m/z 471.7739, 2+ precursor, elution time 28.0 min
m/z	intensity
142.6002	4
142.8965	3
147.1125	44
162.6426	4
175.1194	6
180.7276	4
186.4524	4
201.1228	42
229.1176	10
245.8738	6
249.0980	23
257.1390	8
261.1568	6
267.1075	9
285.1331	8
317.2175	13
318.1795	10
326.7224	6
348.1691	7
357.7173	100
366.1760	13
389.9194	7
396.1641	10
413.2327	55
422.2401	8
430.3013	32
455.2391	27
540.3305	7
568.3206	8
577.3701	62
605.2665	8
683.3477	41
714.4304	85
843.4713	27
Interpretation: VEHFLGIK
Confidence in the match: confident, 99%
Other candidates: none
Mods: none
Calculated monoisotopic mass: 941.5335 Da
Stretches of unproven order: none
Matched peaks:
mz,ion
147.1125,y1
201.1228,a2
229.1176,b2
249.0980,int. EH-H2O
257.1390,int. HF-CO
261.1568,int. FL
267.1075,int. EH
285.1331,int. HF
317.2175,y3
318.1795,int. FLG
348.1691,b3-H2O
357.7173,y6^2
366.1760,b3
413.2327,y7-H2O^2
422.2401,y7^2
430.3013,y4
455.2391,int. HFLG
577.3701,y5
683.3477,b6
714.4304,y6
843.4713,y7

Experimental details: The sample material stems from Arabidopsis thaliana. Protease used: trypsin.